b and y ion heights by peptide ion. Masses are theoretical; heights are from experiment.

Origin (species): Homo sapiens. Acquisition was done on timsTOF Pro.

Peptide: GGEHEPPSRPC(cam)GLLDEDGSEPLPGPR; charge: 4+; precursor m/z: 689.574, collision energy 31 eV
(318.695, 19%) (y6++)
(329.193, 9%) (y3)
(381.152, 17%) (b4)
(383.216, 15%) (y7++)
(426.246, 45%) (y4)
(426.732, 15%) (y8++)
(474.220, 7%) (b9++)
(510.194, 58%) (b5)
(522.747, 14%) (b10++)
(539.330, 10%) (y5)
(602.762, 13%) (b11++)
(607.247, 14%) (b6)
(636.383, 100%) (y6)
(687.815, 24%) (b13++)
(744.357, 13%) (b14++)
(765.425, 12%) (y7)
(791.332, 2%) (b8)
(801.870, 18%) (b15++)
(852.457, 7%) (y8)
(866.391, 12%) (b16++)
(909.479, 8%) (y9)
(923.905, 12%) (b17++)
(947.433, 10%) (b9)
(952.416, 20%) (b18++)
(995.932, 20%) (b19++)
(1060.453, 27%) (b20++)

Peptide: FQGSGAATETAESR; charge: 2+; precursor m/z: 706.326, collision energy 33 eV
(262.151, 100%) (y2)
(276.134, 19%) (b2)
(333.156, 48%) (b3)
(420.188, 75%) (b4)
(462.231, 66%) (y4)
(477.209, 39%) (b5)
(548.246, 89%) (b6)
(563.278, 79%) (y5)
(619.283, 49%) (b7)
(692.321, 57%) (y6)
(720.331, 35%) (b8)
(793.369, 12%) (y7)
(849.374, 47%) (b9)
(864.406, 91%) (y8)
(935.443, 8%) (y9)
(992.464, 44%) (y10)
(1079.496, 64%) (y11)
(1136.518, 32%) (y12)
(1264.576, 35%) (y13)

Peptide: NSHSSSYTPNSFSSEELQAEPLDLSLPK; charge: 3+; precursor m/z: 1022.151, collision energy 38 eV
(357.250, 56%) (y3)
(441.768, 70%) (y8++)
(444.282, 44%) (y4)
(513.205, 8%) (b5)
(557.366, 57%) (y5)
(600.237, 60%) (b6)
(605.838, 39%) (y11++)
(662.380, 69%) (y12++)
(672.393, 86%) (y6)
(742.308, 43%) (b14++)
(763.301, 48%) (b7)
(806.829, 76%) (b15++)
(864.348, 67%) (b8)
(871.350, 98%) (b16++)
(882.529, 100%) (y8)
(927.892, 66%) (b17++)
(991.922, 74%) (b18++)
(1011.572, 38%) (y9)
(1027.440, 67%) (b19++)
(1075.444, 67%) (b10)
(1082.609, 86%) (y10)
(1091.962, 48%) (b20++)
(1101.052, 49%) (y20++)
(1151.576, 59%) (y21++)
(1162.476, 45%) (b11)
(1210.668, 84%) (y11)
(1309.544, 16%) (b12)
(1396.576, 18%) (b13)

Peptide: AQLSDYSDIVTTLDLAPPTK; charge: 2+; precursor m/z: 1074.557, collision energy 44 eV
(313.187, 36%) (b3)
(345.213, 56%) (y3)
(400.219, 51%) (b4)
(442.266, 100%) (y4)
(513.303, 26%) (y5)
(515.246, 81%) (b5)
(626.387, 41%) (y6)
(678.309, 38%) (b6)
(741.414, 34%) (y7)
(765.341, 33%) (b7)
(880.368, 28%) (b8)
(955.546, 39%) (y9)
(993.452, 73%) (b9)
(1056.594, 27%) (y10)
(1092.521, 38%) (b10)
(1155.662, 23%) (y11)
(1193.568, 29%) (b11)
(1268.746, 7%) (y12)
(1383.773, 5%) (y13)
(1633.868, 28%) (y15)

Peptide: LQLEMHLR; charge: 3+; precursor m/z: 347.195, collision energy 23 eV
(399.718, 100%) (y6++)
(425.262, 92%) (y3)
(556.302, 43%) (y4)
(685.345, 28%) (y5)
(798.429, 39%) (y6)

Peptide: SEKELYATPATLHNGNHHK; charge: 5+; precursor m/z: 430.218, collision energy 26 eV
(217.082, 47%) (b2)
(421.231, 48%) (y3)
(474.219, 100%) (b4)
(478.744, 74%) (y8++)
(510.256, 31%) (b9++)
(529.268, 53%) (y9++)
(535.274, 31%) (y4)
(564.786, 99%) (y10++)
(587.304, 37%) (b5)
(596.298, 6%) (b11++)
(706.338, 46%) (y6)
(750.367, 40%) (b6)
(843.397, 59%) (y7)
(956.481, 34%) (y8)

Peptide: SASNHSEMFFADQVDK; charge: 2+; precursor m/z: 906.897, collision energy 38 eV
(361.208, 35%) (y3)
(489.267, 100%) (y4)
(497.210, 27%) (b5)
(584.242, 32%) (b6)
(604.294, 51%) (y5)
(675.331, 25%) (y6)
(713.285, 25%) (b7)
(822.399, 12%) (y7)
(969.468, 42%) (y8)
(991.394, 34%) (b9)
(1209.499, 36%) (b11)
(1316.583, 25%) (y11)

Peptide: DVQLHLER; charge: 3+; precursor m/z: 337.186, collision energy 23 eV
(277.656, 53%) (y4++)
(304.162, 41%) (y2)
(417.246, 100%) (y3)
(418.219, 60%) (b7++)
(554.305, 44%) (y4)
(667.389, 32%) (y5)
(795.447, 42%) (y6)

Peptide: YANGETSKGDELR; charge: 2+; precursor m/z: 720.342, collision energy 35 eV
(288.203, 93%) (y2)
(349.151, 56%) (b3)
(417.246, 64%) (y3)
(589.294, 36%) (y5)
(717.389, 84%) (y6)
(804.421, 60%) (y7)
(905.469, 49%) (y8)
(1034.511, 100%) (y9)
(1091.533, 39%) (y10)
(1152.480, 90%) (b11)
(1265.564, 57%) (b12)

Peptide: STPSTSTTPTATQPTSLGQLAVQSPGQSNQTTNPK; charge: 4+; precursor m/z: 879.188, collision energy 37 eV
(286.140, 65%) (b3)
(560.304, 44%) (y5)
(561.251, 54%) (b6)
(586.289, 95%) (y11++)
(629.805, 21%) (y12++)
(662.299, 59%) (b7)
(763.347, 62%) (b8)
(835.429, 7%) (y16++)
(889.437, 100%) (y8)
(1074.517, 77%) (y10)
(1127.077, 55%) (y22++)
(1133.532, 42%) (b12)
(1171.570, 8%) (y11)
(1258.602, 63%) (y12)
(1556.766, 37%) (y15)

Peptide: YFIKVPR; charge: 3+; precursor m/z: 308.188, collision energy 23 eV
(272.172, 80%) (y2)
(371.240, 40%) (y3)
(380.247, 97%) (y6++)
(499.335, 100%) (y4)
(612.419, 73%) (y5)